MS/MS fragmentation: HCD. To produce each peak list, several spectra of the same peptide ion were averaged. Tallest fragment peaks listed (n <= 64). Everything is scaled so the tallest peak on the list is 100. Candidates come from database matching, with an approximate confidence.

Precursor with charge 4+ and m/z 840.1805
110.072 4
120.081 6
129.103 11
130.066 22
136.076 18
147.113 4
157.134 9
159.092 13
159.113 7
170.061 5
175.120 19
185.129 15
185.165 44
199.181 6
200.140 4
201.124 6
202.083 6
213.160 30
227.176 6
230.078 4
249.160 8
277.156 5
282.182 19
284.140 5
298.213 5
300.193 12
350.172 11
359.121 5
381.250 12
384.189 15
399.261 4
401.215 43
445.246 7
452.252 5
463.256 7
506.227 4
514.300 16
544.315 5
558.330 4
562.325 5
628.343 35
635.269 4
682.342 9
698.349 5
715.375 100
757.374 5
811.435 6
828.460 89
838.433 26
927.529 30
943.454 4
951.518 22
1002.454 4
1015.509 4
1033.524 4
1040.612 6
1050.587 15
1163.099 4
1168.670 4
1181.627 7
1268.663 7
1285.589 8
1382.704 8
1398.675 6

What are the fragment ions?
715.375 (y6), 828.460 (y7), 185.165 (a2), 401.215 (y3), 628.343 (y5), 213.160 (b2), 927.529 (y8), 175.120 (y1), 282.182 (b3-H2O), 136.076 (immonium Y), 514.300 (y4), 185.129 (internal AL), 384.189 (y3-NH3), 159.092 (immonium W), 300.193 (b3), 381.250 (b4-H2O), 350.172 (internal SVY), 157.134 (internal AL-CO), 249.160 (internal YI-CO), 463.256 (internal SVYI), 1040.612 (y9), 202.083 (internal SN), 811.435 (y7-NH3), 201.124 (internal IS), 562.325 (b5), 277.156 (internal YI), 698.349 (y6-NH3), 359.121 (internal NDE), 544.315 (b5-H2O), 284.140 (internal PW), 1163.099 (y20++), 1015.509 (b9-H2O), 1168.670 (y11), 1033.524 (b9), 230.078 (internal ND), 506.227 (internal YIND), 399.261 (b4)

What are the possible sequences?
LVSVYINDEPWTAWKEEEGALVISNLPER
Chance of being right: 99%